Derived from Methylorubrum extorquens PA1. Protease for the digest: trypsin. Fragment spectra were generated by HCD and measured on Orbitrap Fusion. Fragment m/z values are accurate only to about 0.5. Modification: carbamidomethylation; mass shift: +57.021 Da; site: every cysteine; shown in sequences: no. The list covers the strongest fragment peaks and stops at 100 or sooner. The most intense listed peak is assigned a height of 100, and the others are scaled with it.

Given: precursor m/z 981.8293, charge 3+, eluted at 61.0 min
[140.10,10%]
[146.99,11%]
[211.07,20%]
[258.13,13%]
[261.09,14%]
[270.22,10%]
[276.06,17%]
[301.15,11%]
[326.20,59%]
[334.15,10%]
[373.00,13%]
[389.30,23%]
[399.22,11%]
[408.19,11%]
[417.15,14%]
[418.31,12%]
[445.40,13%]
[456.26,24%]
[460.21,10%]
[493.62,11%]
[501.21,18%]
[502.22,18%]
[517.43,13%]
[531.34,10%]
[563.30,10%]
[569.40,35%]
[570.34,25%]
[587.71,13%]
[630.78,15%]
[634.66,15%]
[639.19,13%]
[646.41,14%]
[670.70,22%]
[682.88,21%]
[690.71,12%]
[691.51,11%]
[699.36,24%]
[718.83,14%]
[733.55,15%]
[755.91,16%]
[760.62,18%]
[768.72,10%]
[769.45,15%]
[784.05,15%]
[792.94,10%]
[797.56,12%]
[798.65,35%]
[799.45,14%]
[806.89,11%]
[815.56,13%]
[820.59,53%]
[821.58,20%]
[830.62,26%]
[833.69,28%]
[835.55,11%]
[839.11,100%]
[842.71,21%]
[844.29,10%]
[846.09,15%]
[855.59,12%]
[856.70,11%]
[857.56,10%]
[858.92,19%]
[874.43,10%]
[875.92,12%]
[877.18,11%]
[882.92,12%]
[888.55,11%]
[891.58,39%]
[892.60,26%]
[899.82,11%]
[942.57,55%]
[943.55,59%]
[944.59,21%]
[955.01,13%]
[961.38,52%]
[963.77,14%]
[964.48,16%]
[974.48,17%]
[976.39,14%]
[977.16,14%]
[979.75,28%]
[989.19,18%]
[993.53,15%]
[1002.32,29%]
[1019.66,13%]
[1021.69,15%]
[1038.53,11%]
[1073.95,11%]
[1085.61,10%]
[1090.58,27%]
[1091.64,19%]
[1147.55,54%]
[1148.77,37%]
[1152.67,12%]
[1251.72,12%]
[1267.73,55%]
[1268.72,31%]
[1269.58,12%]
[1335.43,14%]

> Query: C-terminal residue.
K, lysine.

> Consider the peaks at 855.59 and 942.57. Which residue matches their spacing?
Gap of 86.98 observed, consistent with residue mass 87.03 for serine (S).

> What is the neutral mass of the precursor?
The m/z less the proton mass (1.00728), all multiplied by 3, is 2942.466 Da.

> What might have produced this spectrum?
{"RVEAITQGSPLDPATM(ox)IGAQASSEQLEK": 0.99}

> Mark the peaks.
  146.99 y1
  276.06 y2
  389.30 y3
  456.26 b4
  517.43 y4
  569.40 b5
  634.66 b12 2+
  646.41 y5
  682.88 b13 2+
  733.55 y6
  798.65 b7
  799.45 b7 M+1
  820.59 y7
  821.58 y7 M+1
  839.11 y16 2+
  842.71 b16 2+
  855.59 b8
  874.43 y8-NH3
  891.58 y8
  892.60 y8 M+1
  942.57 b9
  1019.66 y9
  1021.69 b10-H2O
  1090.58 y10
  1091.64 y10 M+1
  1147.55 y11
  1152.67 b11
  1267.73 b12
  1268.72 b12 M+1

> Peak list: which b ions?
b4, b5, b7, b8, b9, b11, b12, b13 and b16.

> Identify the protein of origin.
Aldehyde dehydrogenase (aldA, A0A1S1P1Q5), residues 325 to 352.

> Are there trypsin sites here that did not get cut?
Yes: after R1 (1 in all).

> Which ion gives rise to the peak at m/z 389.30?
The ion at m/z 389.30 is y3, corresponding to the last 3 residues (LEK), charge 1+.